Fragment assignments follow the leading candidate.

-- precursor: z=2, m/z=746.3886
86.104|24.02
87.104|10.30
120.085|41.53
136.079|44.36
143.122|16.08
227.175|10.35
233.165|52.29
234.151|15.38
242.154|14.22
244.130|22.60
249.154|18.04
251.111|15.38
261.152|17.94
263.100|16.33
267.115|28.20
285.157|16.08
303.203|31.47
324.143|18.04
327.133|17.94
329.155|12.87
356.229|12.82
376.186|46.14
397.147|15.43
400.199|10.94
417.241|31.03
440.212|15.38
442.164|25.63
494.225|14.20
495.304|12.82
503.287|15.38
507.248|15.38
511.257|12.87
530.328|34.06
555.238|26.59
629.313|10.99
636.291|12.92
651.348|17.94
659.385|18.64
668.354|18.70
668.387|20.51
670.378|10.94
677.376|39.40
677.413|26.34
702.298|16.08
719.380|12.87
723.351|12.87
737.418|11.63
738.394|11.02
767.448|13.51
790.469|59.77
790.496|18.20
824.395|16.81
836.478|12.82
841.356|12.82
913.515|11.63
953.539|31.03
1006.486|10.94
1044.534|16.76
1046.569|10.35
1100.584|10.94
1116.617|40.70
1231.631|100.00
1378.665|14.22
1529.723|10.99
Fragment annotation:
1231.631,y10
790.469,y7
233.165,a2
376.186,b3
1116.617,y9
530.328,y5
303.203,y3
417.241,y4
953.539,y8
285.157,int. LNG
Proposed sequence: LFDYYLFLNGVK
ID confidence: confident
Elemental formula: C75H106N14O18 | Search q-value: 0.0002 | Order taken from the database: L1-F2, L6-F7, G10-K12

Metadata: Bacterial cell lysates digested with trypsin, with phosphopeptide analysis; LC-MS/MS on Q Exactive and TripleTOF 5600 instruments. Proteins were proteolysed with trypsin.